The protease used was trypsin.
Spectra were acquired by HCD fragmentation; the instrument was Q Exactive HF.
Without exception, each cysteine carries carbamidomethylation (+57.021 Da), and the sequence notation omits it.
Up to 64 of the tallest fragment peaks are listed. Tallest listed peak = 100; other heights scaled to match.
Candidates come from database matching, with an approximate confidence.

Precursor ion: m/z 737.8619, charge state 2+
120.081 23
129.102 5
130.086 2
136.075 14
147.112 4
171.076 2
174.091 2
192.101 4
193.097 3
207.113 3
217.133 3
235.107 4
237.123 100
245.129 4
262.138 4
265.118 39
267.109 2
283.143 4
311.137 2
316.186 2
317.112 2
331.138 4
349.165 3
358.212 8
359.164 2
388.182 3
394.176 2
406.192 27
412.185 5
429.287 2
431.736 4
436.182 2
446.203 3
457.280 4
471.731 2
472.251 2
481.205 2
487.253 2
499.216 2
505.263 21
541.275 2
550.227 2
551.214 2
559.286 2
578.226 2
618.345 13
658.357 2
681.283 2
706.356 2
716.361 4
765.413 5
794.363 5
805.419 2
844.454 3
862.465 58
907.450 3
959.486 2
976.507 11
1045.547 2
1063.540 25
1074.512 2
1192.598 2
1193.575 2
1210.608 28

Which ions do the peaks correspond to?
{"immonium F": 120.081, "y1-H2O": 129.102, "y1-NH3": 130.086, "immonium Y": 136.075, "y1": 147.112, "int. FS-CO": 207.113, "int. PF-CO": 217.133, "int. FS": 235.107, "a2": 237.123, "int. PF": 245.129, "y2": 262.138, "b2": 265.118, "int. YF-CO": 283.143, "int. YF": 311.137, "int. PFL": 358.212, "y4-H2O": 388.182, "b3-H2O": 394.176, "y4": 406.192, "b3": 412.185, "y8²⁺": 431.736, "int. FSNP": 446.203, "int. PFLV": 457.280, "int. NPFL": 472.251, "b4-H2O": 481.205, "y5-H2O": 487.253, "b4": 499.216, "y5": 505.263, "y6": 618.345, "y7": 765.413, "y8-H2O": 844.454, "y8": 862.465, "y9-NH3": 959.486, "y9": 976.507, "y10": 1063.540, "y11-H2O": 1192.598, "y11-NH3": 1193.575, "y11": 1210.608}

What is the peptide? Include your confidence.
- TYFSNPFLVGSDK - 0.99

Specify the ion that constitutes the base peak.
m/z 237.123 is a2: the first 2 residues (TY), charge 1+, minus CO.